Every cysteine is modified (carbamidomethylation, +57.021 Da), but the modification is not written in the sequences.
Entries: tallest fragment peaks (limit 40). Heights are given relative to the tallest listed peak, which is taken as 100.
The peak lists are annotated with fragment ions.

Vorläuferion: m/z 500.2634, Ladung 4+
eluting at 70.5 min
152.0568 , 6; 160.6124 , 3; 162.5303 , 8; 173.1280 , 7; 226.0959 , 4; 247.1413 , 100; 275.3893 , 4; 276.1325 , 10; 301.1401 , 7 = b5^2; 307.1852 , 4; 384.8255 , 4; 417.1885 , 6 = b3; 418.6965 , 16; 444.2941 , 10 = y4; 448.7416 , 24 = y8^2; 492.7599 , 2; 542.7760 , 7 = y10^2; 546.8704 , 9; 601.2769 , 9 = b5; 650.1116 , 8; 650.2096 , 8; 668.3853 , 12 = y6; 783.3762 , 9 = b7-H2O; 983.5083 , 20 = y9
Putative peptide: MERPSISITSPMSHGVLR (fairly high)
Monoisotopic mass: 1997.0187 Da
Source protein: LOW QUALITY PROTEIN: regulating synaptic membrane exocytosis protein 2-like (LOC113059237, A0A6P6LIL7)
Measured neutral mass: 1997.024 Da

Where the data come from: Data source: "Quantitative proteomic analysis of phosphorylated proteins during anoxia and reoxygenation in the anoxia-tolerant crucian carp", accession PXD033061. The sample was obtained from Carassius carassius. Conditions of this sample: material: brain; extract: phosphopeptides (TiO2 enrichment). For digestion, trypsin was used. Instrument for these spectra: Q Exactive.